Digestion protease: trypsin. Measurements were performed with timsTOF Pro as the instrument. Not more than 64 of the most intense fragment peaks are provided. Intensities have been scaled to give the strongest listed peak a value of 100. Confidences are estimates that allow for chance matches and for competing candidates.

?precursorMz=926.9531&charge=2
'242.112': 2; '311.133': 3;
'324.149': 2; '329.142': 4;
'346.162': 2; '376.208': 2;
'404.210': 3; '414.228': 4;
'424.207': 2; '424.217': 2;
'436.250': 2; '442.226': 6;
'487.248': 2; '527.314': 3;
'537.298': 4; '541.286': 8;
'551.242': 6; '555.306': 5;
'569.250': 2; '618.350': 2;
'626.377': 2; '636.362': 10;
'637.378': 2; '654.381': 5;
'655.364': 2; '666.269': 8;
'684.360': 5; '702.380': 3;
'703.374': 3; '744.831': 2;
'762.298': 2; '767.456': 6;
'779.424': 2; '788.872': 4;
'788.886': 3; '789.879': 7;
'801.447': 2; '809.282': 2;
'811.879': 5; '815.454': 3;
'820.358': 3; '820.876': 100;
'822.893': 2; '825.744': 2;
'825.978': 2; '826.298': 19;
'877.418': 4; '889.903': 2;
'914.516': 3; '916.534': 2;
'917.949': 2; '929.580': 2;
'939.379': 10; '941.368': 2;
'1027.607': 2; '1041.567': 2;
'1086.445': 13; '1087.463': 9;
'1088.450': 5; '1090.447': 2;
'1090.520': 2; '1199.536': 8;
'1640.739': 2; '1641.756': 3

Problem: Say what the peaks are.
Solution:
y3 +QEK: 404.21
y4 +M[Oxidation]: 551.24
y5 +D: 666.27
y6 +C[Carbamidomethyl]: 826.30
y7 +L: 939.38
y8 +F: 1086.45
y9 +L: 1199.54
y14: 1640.74
y14(2+): 820.88
y15(2+) +L: 877.42
b6: 541.29
b7 +I: 654.38
b8 +L: 767.46
b9 +F: 914.52
b10 +L: 1027.61
y4-CH4SO: 487.25
y6-CH4SO: 762.30
y14-H2O(2+): 811.88
b5-H2O: 436.25
b7-H2O: 636.36
a7: 626.38
prec-H2O(2+): 917.95
internal PGS: 242.11
internal PGSS: 329.14
internal PGSSI: 442.23
internal PGSSIL: 555.31
y14 iso1: 1641.76

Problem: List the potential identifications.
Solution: VLPGSSILFLC[Carbamidomethyl]DM[Oxidation]QEK
Certainty: confident, 99%